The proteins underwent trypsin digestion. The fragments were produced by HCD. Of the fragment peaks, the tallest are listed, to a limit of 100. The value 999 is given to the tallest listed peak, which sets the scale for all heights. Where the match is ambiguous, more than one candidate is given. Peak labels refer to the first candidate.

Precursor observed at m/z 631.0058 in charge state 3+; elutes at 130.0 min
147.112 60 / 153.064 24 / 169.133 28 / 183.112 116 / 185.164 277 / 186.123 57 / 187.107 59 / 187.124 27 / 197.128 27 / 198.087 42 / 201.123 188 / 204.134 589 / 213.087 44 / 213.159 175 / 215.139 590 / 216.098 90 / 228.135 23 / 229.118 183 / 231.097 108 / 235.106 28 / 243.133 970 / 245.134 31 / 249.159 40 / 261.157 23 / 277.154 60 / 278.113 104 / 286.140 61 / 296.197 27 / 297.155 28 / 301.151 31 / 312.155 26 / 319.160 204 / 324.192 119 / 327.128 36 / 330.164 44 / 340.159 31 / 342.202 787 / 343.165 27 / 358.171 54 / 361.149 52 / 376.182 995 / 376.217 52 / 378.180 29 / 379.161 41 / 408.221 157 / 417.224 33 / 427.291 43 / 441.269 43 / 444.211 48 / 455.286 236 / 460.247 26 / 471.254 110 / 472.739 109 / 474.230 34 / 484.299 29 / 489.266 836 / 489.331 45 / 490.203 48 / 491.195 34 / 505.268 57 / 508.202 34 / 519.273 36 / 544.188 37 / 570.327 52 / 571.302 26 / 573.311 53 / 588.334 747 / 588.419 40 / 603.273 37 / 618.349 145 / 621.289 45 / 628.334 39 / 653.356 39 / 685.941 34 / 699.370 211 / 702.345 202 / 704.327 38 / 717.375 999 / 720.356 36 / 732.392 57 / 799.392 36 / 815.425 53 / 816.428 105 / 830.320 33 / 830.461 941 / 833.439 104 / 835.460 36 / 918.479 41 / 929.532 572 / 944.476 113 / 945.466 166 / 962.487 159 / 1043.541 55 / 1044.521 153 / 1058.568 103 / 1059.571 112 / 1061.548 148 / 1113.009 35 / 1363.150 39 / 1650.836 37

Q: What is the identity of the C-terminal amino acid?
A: The residue is lysine (K).

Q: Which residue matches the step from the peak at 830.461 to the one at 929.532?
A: A difference of 99.071 is observed; it matches valine (V), residue mass 99.068.

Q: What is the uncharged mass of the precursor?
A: Multiplying (m/z − 1.00728) by 3 gives a neutral mass of 1889.996 Da.

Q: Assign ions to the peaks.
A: 147.112 [y1 +K]; 204.134 [y2 +G]; 319.160 [y3 +D]; 376.182 [y4 +G]; 489.266 [y5 +L]; 245.134 [y5++]; 588.334 [y6 +V]; 717.375 [y7 +E]; 830.461 [y8 +I]; 929.532 [y9 +V]; 1058.568 [y10 +E]; 243.133 [b2 +IE]; 342.202 [b3 +V]; 455.286 [b4 +L]; 618.349 [b5 +Y]; 732.392 [b6 +N]; 833.439 [b7 +T]; 962.487 [b8 +E]; 1061.548 [b9 +V]; 186.123 [y2-H2O]; 187.107 [y2-NH3]; 301.151 [y3-H2O]; 358.171 [y4-H2O]; 471.254 [y5-H2O]; 570.327 [y6-H2O]; 571.302 [y6-NH3]; 699.370 [y7-H2O]; 628.334 [y12-H2O++]; 324.192 [b3-H2O]; 815.425 [b7-H2O]; 944.476 [b8-H2O]; 1043.541 [b9-H2O]; 1044.521 [b9-NH3]; 215.139 [a2]; 427.291 [a4]; 185.164 [internal VL-CO]; 198.087 [internal NT-H2O]; 201.123 [internal EV-CO]; 213.087 [internal TE-H2O]; 213.159 [internal VL]; 216.098 [internal NT]; 229.118 [internal EV]; 231.097 [internal TE]; 249.159 [internal LY-CO]; 277.154 [internal LY]; 278.113 [internal YN]; 286.140 [internal LGD]; 312.155 [internal TEV-H2O]; 330.164 [internal TEV]; 361.149 [internal YNT-H2O]; 379.161 [internal YNT]; 441.269 [internal VIEV]; 444.211 [internal NTEV]; 505.268 [internal EVLY]; 508.202 [internal YNTE]; 1059.571 [y10 isotope]

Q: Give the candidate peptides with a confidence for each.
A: IEVLYNTEVIEVLGDGK (confidence 99%)

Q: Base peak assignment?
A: At m/z 717.375: y7, corresponding to the last 7 residues (EVLGDGK), charge 1+.

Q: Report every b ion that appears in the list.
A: b2, b3, b4, b5, b6, b7, b8 and b9.

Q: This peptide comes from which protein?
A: Thioredoxin reductase (trxB, Q6MQT7, Bdellovibrio bacteriovorus), residues 198 to 214.

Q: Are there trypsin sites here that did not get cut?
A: None present.